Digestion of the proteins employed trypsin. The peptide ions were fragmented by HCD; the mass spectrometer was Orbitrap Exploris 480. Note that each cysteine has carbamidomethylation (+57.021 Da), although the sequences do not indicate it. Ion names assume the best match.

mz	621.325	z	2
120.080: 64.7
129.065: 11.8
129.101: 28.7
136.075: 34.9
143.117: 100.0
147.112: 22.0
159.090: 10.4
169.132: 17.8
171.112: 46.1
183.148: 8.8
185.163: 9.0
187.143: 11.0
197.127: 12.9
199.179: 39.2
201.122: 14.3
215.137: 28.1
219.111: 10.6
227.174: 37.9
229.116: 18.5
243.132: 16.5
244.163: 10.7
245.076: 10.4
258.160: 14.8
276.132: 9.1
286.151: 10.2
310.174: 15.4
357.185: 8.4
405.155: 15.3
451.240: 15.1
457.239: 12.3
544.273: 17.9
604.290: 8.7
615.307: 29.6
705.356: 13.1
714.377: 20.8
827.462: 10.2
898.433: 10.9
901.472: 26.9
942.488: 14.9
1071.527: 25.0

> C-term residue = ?
Lysine (K)

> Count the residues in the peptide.
Residue count: 11.

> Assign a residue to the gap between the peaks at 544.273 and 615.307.
They sit 71.034 apart, and that matches alanine (A) (residue mass 71.037).

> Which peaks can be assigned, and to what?
147.112: y1 +K, 310.174: y2 +Y, 457.239: y3 +F, 544.273: y4 +S, 615.307: y5 +A, 714.377: y6 +V, 827.462: y7 +L, 942.488: y8 +D, 1071.527: y9 +E, 171.112: b2 +AV, 129.101: y1-H2O, 143.117: a2, 201.122: int(VE-CO), 229.116: int(VE), 245.076: int(ED), 120.080: imm F, 136.075: imm Y

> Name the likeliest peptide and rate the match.
AVEDLVASFYK
Chance of being right: 0.99
Other possibilities: n/a